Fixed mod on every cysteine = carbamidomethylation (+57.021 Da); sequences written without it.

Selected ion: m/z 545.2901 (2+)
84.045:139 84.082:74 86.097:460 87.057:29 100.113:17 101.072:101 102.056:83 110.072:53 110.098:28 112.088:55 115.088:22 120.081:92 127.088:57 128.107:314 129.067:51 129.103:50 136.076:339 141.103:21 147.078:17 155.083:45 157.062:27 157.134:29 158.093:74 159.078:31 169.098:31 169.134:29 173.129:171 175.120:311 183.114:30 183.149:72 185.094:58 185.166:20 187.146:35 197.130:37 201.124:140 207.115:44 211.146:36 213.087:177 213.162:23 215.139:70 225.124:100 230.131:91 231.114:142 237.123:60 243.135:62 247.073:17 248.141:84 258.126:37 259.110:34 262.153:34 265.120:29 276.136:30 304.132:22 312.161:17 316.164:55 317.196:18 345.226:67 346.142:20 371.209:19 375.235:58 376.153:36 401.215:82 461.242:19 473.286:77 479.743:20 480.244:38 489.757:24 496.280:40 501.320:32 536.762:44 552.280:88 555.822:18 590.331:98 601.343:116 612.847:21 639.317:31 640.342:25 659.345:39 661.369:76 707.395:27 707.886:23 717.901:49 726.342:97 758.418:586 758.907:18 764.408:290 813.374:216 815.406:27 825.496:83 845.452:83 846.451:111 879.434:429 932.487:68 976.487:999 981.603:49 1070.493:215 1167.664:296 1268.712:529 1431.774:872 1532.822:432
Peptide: LPDYQQAVR (prob. 99%)
Modifications: none; Formula: C48H76N14O15; Mass error: +3.8 ppm; Intensity explained: 33%; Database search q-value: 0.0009; Neutral mass: 1088.566 Da
Ions assigned: 84.05: imm(Q-NH3), 86.10: imm(L/I), 101.07: imm(Q), 112.09: imm(R-NH3), 136.08: imm(Y), 158.09: y1-NH3, 175.12: y1, 183.15: a2, 211.15: b2, 345.23: y3, 376.15: int. PDY, 473.29: y4, 479.74: y8-H2O²⁺, 601.34: y5, 764.41: y6, 879.43: y7, 976.49: y8

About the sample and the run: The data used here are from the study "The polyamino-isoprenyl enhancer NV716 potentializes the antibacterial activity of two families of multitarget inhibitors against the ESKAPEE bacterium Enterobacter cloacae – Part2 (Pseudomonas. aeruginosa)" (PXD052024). This sample is of Pseudomonas aeruginosa BWHPSA046 origin. Experimental condition: strain: PAO1; material: total cell lysate; extract: streptavidin enrichment of desthiobiotin-clicked proteins. Proteins were proteolysed with trypsin. Recorded on Q Exactive Plus. Processing: isotope clusters collapsed and converted to charge 1; other peaks left as measured.